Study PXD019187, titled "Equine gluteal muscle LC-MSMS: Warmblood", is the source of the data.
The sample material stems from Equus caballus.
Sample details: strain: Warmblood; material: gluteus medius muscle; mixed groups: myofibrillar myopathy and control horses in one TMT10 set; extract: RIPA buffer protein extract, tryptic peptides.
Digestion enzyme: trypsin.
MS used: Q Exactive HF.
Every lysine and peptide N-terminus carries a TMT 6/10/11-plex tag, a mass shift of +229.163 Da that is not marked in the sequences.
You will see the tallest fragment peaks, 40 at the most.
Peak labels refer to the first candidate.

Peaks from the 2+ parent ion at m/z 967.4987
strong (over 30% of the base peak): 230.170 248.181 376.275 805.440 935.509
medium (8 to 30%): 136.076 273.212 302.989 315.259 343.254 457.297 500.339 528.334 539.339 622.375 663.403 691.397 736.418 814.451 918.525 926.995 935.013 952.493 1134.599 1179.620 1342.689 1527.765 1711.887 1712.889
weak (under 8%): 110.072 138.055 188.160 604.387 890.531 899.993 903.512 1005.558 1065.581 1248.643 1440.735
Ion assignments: 376.275 y1 +K, 539.339 y2 +Y, 343.254 b1 +L, 457.297 b2 +N, 528.334 b3 +A, 691.397 b4 +Y, 805.440 b5 +N, 918.525 b6 +I, 1005.558 b7 +S, 1134.599 b8 +E, 1248.643 b9 +N, 622.375 y3-64, 736.418 y4-64, 952.493 y6-64, 1065.581 y7-64, 1179.620 y8-64, 1342.689 y9-64, 1527.765 y11-64, 315.259 a1, 500.339 a3, 663.403 a4, 890.531 a6, 935.509 p-64^2, 136.076 Imm-Y, 230.170 cleaved tag
Suggested sequence: LNAYNISENM[+15.9949]YK
Estimated confidence: 99%
Chemical formula: C80[13C]8H138N18[15N]2O26S | Monoisotopic mass: 1933.0021 Da | Precursor mass error: -9.9 ppm | Share of listed intensity explained: 77% | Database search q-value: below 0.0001 | Protein match: Nebulin (NEB, F6U1P4) | Residues the ladder does not order: none